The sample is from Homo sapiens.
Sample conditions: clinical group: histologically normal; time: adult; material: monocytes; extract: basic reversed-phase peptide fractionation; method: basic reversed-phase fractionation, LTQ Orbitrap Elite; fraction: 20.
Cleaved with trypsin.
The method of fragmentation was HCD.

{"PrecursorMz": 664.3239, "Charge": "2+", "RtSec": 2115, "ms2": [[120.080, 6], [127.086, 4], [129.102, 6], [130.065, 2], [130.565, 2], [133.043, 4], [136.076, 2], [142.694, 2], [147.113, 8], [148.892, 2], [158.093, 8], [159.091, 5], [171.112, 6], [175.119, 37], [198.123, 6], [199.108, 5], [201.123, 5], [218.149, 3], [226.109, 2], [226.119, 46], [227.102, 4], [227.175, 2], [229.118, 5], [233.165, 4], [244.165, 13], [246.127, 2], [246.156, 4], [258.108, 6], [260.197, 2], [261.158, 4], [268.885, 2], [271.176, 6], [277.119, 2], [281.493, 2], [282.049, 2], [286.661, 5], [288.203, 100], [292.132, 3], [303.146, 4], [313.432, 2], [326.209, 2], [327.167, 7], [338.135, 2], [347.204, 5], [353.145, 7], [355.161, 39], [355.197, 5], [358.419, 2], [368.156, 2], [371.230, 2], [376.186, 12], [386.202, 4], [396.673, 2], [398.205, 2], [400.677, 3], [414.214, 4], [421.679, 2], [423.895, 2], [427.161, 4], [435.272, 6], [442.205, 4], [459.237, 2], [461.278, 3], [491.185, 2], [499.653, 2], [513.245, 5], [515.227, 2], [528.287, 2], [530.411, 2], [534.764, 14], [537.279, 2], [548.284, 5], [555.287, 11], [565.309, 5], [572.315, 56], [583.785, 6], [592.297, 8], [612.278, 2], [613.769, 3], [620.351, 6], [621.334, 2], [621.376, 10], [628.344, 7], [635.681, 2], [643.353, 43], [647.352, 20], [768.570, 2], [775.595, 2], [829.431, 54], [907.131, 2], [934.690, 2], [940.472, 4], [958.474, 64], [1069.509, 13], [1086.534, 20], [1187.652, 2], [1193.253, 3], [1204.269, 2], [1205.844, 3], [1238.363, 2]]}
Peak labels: 175.119 [y1 +R], 246.156 [y2 +A], 347.204 [y3 +T], 572.315 [y5 +PQ], 286.661 [y5^2], 643.353 [y6 +A], 829.431 [y7 +W], 958.474 [y8 +E], 1086.534 [y9 +Q], 592.297 [y10^2 +P], 158.093 [y1-17], 555.287 [y5-17], 940.472 [y8-18], 1069.509 [y9-17], 534.764 [y9-18^2], 583.785 [y10-17^2], 353.145 [b3-17], 198.123 [int. PQ-28], 226.119 [int. PQ], 258.108 [int. QE], 327.167 [int. PQT], 355.161 [int. PQE], 398.205 [int. APQT], 515.227 [int. QEWA], 612.278 [int. PQEWA], 159.091 [immonium W]
Assignment: [Carbamyl]-TPQEWAPQTAR
Estimated confidence: high
Elemental formula: C57H86N18O19 | Intensity explained: 56% | Source protein: Torsin-1A-interacting protein 1 (TOR1AIP1, Q5JTV8) | Location: 286-296 | Taxon: Homo sapiens | Precursor neutral mass: 1326.633 Da | Residues whose order the peaks leave open: P7-Q8